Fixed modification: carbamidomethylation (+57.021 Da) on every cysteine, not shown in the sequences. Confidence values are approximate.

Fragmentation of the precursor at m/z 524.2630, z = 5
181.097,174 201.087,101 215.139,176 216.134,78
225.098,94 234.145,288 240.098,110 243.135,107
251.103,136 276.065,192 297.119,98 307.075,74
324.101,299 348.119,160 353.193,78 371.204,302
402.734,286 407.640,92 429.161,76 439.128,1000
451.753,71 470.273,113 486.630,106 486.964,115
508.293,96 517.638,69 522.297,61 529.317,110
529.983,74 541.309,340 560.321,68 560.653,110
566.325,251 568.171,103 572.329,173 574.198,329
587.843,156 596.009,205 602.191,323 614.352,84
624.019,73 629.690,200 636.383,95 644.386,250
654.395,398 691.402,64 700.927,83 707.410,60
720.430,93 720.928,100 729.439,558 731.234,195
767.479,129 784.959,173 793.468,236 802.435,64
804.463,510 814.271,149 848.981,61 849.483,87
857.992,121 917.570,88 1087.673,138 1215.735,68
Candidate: YCDYETAEQGLLNRHLLAVHSK (confidence 99%)
Modified residues: only the fixed ones
Elemental formula: C114H177N33O36S
Calculated monoisotopic mass: 2616.2755 Da
Bonds covered: 17 of 21
Protein match: Zinc finger protein 711 (ZNF711, Q9Y462)
Neutral mass: 2616.279 Da
Residues whose order the peaks leave open: Y1-C2, N13-H15, S21-K22
Fragment matches: int. AE 201.087; y2-H2O 216.134; int. HS 225.098; y2 234.145; int. CD 276.065; b2 324.101; y3-H2O 353.193; y3 371.204; b3 439.128; y4 470.273; y13(3+) 486.630; y13(3+) isotope 486.964; y14(3+) 529.317; y5 541.309; int. CDYE 568.171; y15(3+) 572.329; a4 574.198; y10(2+) 587.843; y16(3+) 596.009; b4 602.191; y17(3+) 629.690; y6-H2O 636.383; y11(2+) 644.386; y6 654.395; y12(2+) 700.927; y13-H2O(2+) 720.430; y13-NH3(2+) 720.928; y13(2+) 729.439; b5 731.234; y7 767.479; y14-NH3(2+) 784.959; y14(2+) 793.468; b6-H2O 814.271; y15-H2O(2+) 848.981; y15-NH3(2+) 849.483; y15(2+) 857.992

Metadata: The sample was obtained from Homo sapiens. The sample: strain: U2OS; treatment: untreated; time: 0 h; extract: His10-SUMO-2 conjugate purification (denaturing). The proteins underwent trypsin digestion. Ion dissociation was performed by HCD.